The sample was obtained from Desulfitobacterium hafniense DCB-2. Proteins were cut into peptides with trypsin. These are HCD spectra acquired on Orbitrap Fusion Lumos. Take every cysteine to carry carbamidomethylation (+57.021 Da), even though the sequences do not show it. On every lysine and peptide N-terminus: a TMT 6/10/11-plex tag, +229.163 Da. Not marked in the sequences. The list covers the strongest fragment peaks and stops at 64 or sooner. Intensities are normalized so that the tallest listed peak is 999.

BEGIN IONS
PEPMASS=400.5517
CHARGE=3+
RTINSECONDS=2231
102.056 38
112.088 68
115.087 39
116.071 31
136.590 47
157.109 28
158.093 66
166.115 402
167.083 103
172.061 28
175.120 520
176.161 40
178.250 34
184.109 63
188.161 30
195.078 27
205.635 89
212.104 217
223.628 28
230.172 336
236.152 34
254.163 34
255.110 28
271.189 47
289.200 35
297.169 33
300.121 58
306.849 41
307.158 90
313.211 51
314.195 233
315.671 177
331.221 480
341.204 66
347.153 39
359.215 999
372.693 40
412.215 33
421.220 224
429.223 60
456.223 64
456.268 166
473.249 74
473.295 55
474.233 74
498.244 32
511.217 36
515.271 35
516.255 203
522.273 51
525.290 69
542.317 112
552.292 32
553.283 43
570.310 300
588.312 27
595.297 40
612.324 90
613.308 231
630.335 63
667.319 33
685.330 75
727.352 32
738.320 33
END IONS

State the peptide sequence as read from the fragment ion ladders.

The precursor is at m/z 400.5517, its charge is 3+, and its neutral mass is 1198.633 Da.

The y-ion series, read from the C-terminus, with a start of 19.018 (water plus a proton):
y1 175.120: +156.102 = R
y2 331.221: +156.101 = R
y ion 630.335: +299.114 = an open gap
The gap from the last y ion to the whole peptide (MH+) is 569.31, which corresponds to an open gap

b ladder as read from the N-terminus, with a proton (1.007) as the base:
b1 359.215: +358.208 = E with the terminal +229.16
b2 456.268: +97.053 = P
b3 570.310: +114.042 = N

Together the steps give EPN[gap 299.114]RR, with each open stretch written as its mass.

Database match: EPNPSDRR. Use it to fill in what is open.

PSD weighs 299.112, for the gap of 299.114.
The peptide's calculated mass is 1198.626 Da.

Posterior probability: 99%
Fragment annotation:
imm. E: 102.056
imm. R-NH3: 112.088
y1-H2O: 157.109
y1-NH3: 158.093
y2²⁺: 166.115
y1: 175.120
int PN-CO: 184.109
int PN: 212.104
y3²⁺: 223.628
tag ion: 230.172
int PSD: 300.121
y5-NH3²⁺: 307.158
y2-H2O: 313.211
y2-NH3: 314.195
y5²⁺: 315.671
y2: 331.221
b1: 359.215
y6²⁺: 372.693
y7-H2O²⁺: 412.215
y7²⁺: 421.220
y3-NH3: 429.223
int PSDR: 456.223
b2: 456.268
int PNPSD: 511.217
y4-H2O: 515.271
y4-NH3: 516.255
a3: 542.317
b3-NH3: 553.283
b3: 570.310
y5-H2O: 612.324
y5-NH3: 613.308
y5: 630.335
int PNPSDR: 667.319
y6-NH3: 727.352